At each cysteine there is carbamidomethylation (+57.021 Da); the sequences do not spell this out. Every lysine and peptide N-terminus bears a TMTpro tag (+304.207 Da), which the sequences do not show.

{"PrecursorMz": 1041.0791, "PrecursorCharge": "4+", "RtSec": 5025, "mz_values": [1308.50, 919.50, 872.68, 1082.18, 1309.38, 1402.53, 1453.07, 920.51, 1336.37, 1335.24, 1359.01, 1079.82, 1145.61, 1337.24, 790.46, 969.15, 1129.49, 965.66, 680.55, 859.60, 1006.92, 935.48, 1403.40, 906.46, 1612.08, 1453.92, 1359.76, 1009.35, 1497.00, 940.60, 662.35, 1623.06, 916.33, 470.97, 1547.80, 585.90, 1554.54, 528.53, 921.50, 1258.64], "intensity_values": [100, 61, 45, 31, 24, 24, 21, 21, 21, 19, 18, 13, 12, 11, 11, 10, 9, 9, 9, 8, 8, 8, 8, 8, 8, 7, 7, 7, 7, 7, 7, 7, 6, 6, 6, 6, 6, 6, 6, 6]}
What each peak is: 940.60 [y3 +GKK], 470.97 [y3^2], 528.53 [y4^2 +D], 585.90 [y5^2 +D], 872.68 [y15^3], 662.35 [b3 +VEE], 790.46 [b4 +Q], 919.50 [b5 +E], 1145.61 [b7 +PE], 1258.64 [b8 +L], 1359.76 [b9 +T], 680.55 [b9^2], 1547.80 [b11 +ST], 920.51 [b5 M+1]
Best match: VEEQEPELTSTPNFVVEVIKNDDGKK
Certainty: very likely, 90%
Mods: only the fixed ones; Molecular formula: C160[13C]28H306N36[15N]8O59; Monoisotopic mass: 4160.2999 Da; Mass error: -3.0 ppm; Matched intensity: 34%; Backbone bonds with an ion: 10 of 25; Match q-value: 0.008; Protein match: Complement component 1 Q subcomponent-binding protein, mitochondrial (C1QBP, Q07021); Protein's organism: Homo sapiens; Precursor neutral mass: 4160.287 Da; Stretches of unproven order: V1-E3, P6-E7, S10-T11, P12-N21, G24-K26

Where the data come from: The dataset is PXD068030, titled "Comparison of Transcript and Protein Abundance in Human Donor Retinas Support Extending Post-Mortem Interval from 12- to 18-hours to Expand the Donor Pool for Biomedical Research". Sampled organism(s): Homo sapiens. Cleavage enzyme: trypsin. The peptide ions were fragmented by CID; the mass spectrometer was Orbitrap Eclipse. Fragment masses are of low resolution, good to about 0.5 m/z.